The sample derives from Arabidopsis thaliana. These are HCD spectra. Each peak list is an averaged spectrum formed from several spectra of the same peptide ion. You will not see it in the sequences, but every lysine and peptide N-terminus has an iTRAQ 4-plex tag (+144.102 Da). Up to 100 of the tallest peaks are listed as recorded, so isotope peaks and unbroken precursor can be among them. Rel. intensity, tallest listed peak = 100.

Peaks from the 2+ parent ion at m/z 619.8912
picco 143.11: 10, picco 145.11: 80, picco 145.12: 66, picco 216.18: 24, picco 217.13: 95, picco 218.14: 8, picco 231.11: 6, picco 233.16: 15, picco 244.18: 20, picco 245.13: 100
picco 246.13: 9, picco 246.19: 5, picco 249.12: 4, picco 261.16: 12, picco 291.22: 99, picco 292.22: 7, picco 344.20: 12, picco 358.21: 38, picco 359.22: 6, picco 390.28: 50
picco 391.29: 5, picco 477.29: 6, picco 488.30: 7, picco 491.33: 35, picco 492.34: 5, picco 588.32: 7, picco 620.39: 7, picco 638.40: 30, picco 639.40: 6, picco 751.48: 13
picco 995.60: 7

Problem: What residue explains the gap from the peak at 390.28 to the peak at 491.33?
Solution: It works out to 101.05, which fits threonine (T) (residue mass 101.05).

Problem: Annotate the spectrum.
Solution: 291.22 -> y1; 390.28 -> y2; 491.33 -> y3; 638.40 -> y4; 751.48 -> y5; 995.60 -> y7; 244.18 -> b1; 488.30 -> b3; 620.39 -> y4-H2O; 216.18 -> a1; 358.21 -> PFL internal; 145.11 -> whole tag; 292.22 -> y1 13C; 359.22 -> PFL internal 13C; 391.29 -> y2 13C; 492.34 -> y3 13C; 639.40 -> y4 13C

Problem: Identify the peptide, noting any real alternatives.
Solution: VPFLFTVK, very strong

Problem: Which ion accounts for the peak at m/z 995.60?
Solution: m/z 995.60 corresponds to y7, i.e. the last 7 residues (PFLFTVK), charge 1+.

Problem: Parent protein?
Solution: Oxygen-evolving enhancer protein 1-1, chloroplastic (PSBO1, P23321), residues 209 to 216; it is shared, with other genes numbering 1.

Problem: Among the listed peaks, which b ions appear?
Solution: b1 and b3.

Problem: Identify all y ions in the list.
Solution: y1, y2, y3, y4, y5 and y7.